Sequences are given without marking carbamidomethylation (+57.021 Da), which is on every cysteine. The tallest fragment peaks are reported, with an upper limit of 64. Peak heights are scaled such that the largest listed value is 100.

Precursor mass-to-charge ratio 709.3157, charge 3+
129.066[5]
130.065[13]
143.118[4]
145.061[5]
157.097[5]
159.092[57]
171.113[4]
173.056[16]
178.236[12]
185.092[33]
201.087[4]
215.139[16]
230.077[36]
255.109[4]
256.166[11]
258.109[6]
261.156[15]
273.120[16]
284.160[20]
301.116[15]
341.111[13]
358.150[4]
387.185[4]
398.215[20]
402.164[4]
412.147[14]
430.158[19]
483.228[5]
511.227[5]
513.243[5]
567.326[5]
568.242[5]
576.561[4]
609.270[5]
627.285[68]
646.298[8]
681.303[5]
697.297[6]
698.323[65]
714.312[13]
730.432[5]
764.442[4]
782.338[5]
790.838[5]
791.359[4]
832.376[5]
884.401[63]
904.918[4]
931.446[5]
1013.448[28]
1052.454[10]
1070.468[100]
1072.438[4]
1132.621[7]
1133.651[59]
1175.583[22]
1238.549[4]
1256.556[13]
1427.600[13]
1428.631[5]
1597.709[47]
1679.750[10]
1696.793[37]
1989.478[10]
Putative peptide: N[Deamidated]GGAEVGLGNWGEWAGGDHNK (98%)
Molecular formula: C91H128N28O32
Explained intensity: 72%
From protein: Glucosidase 2 subunit beta (LOC113496754, A0A7E5VUD8)
Species: Trichoplusia ni
Measured neutral mass: 2124.925 Da
Residues whose order the peaks leave open: N1-G2, G7-L8, G9-N10, N20-K21
Marked peaks:
  129.07 int. GA
  143.12 int. GL-CO
  145.06 a2+
  157.10 int. VG
  159.09 imm. W
  171.11 int. GL
  173.06 b2+
  201.09 int. AE
  230.08 b3+
  258.11 int. GAE
  261.16 y2+
  273.12 a4+
  301.12 b4+
  358.15 int. GNW
  398.22 y3+
  402.16 a5+
  412.15 b5-H2O+
  430.16 b5+
  513.24 y4+
  568.24 b7-H2O+
  609.27 y6-H2O+
  627.29 y6+
  681.30 y7-NH3+
  698.32 y7+
  714.31 y13++
  790.84 y15-NH3++
  884.40 y8+
  904.92 y17-NH3++
  1013.45 y9+
  1052.45 y10-H2O+
  1070.47 y10+
  1238.55 y11-H2O+
  1256.56 y11+
  1427.60 y13+
  1428.63 b14+
  1597.71 y15+
  1679.75 y16-NH3+
  1696.79 y16+

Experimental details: The study covers Spodoptera frugiperda and Trichoplusia ni. Experimental condition: strain: High Five; material: cells; extract: tryptic peptides, high pH reversed-phase prefractionated; method: MaxQuant Andromeda peak list, HCD FTMS. Digestion: trypsin. These are deconvoluted peaks, so an ion of higher charge, the precursor included, can appear at its 1+ m/z.